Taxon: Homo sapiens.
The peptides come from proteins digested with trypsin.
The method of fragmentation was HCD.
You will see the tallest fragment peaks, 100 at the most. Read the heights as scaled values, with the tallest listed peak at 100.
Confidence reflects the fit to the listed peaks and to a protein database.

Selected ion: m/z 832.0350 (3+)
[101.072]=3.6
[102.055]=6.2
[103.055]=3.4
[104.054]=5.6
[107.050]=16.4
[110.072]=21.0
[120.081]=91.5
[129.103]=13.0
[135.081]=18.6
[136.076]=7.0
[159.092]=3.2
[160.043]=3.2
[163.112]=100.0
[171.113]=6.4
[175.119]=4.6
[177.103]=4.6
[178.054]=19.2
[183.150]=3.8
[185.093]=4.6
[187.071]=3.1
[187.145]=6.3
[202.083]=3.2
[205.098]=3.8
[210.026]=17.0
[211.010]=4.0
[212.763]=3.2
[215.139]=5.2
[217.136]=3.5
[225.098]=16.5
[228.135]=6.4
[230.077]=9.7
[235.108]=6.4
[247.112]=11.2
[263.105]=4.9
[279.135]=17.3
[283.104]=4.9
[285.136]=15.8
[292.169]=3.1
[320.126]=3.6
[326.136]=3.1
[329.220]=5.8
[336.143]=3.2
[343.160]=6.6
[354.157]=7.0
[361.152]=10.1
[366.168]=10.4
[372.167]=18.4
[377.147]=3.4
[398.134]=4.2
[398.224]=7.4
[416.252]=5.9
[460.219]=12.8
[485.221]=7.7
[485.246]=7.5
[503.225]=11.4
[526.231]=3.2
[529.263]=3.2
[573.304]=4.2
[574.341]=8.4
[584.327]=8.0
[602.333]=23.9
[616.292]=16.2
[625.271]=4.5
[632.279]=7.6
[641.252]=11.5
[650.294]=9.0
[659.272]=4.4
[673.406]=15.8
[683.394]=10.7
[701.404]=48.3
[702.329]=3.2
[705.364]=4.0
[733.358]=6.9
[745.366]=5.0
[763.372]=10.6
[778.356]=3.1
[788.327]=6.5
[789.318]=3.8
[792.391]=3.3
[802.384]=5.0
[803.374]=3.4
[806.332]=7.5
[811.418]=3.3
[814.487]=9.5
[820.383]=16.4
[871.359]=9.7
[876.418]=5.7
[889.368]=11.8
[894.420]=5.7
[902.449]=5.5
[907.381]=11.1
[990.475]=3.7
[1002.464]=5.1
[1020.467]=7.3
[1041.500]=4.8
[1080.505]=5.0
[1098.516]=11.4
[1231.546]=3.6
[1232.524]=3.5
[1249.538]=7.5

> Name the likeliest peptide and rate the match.
EGNDKDFTLNDFGFMIFHSPY (99%)

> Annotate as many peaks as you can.
120.081: imm(F); 110.072: imm(H); 372.167: internal FHS; 279.135: y2; 889.368: b8-H2O; 641.252: b6-H2O; 503.225: y4; 1098.516: y9; 907.381: b8; 763.372: y6; 366.168: y3; 650.294: y5; 632.279: y5-H2O; 806.332: b7; 1249.538: b11; 1020.467: b9; 354.157: internal FHS-H2O; 136.076: imm(Y); 343.160: internal LND; 788.327: b7-H2O; 102.055: a1; 894.420: y7; 104.054: imm(M); 1002.464: b9-H2O; 745.366: y6-H2O; 1080.505: y9-H2O; 283.104: b3-H2O; 625.271: b11++; 398.134: b4-H2O; 320.126: internal DFG; 377.147: internal NDF; 529.263: internal MIFH; 526.231: b5-H2O; 187.071: b2

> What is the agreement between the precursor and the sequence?
The m/z should be 832.0388 in theory, so the error is -4.6 ppm.

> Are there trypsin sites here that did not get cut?
The chain stayed uncut after K5, which makes 1.

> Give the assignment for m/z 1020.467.
Peak m/z 1020.467 -> b9: the first 9 residues (EGNDKDFTL), charge 1+.

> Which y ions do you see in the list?
y2, y3, y4, y5, y6, y7 and y9.